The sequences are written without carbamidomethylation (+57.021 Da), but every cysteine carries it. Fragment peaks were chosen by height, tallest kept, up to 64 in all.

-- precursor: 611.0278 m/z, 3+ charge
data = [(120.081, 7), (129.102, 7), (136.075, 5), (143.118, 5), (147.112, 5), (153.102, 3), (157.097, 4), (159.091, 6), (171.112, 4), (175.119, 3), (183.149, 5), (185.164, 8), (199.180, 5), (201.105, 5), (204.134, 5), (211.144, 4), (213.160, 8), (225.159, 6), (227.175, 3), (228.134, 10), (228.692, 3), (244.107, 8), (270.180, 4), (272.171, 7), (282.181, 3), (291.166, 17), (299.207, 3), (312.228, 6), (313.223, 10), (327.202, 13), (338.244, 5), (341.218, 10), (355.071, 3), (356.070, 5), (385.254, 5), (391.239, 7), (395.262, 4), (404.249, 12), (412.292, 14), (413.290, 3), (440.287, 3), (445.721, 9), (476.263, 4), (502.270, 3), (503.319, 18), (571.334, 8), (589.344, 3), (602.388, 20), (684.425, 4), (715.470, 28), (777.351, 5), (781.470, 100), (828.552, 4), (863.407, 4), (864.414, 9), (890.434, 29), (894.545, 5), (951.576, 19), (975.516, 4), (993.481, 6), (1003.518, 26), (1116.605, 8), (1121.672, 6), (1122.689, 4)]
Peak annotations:
- 147.112: y1
- 204.134: y2
- 291.166: y3
- 404.249: y4
- 503.319: y5
- 602.388: y6
- 715.470: y7
- 828.552: y8
- 211.144: b2
- 476.263: b4
- 589.344: b5
- 890.434: b8
- 445.721: b8(2+)
- 1003.518: b9
- 1116.605: b10
- 129.102: y1-H2O
- 571.334: b5-H2O
- 183.149: a2
- 312.228: int(LVV)
Rank 1: LPQHIDADLILVVLSGK 99%
Molecular formula: C84H143N21O24
Explained intensity: 38%
Bonds covered: 12 of 16
Termini: one end was not made by the enzyme

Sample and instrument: Proteolysis: trypsin. The fragmentation method was HCD, and the measurements were made on Q Exactive HF.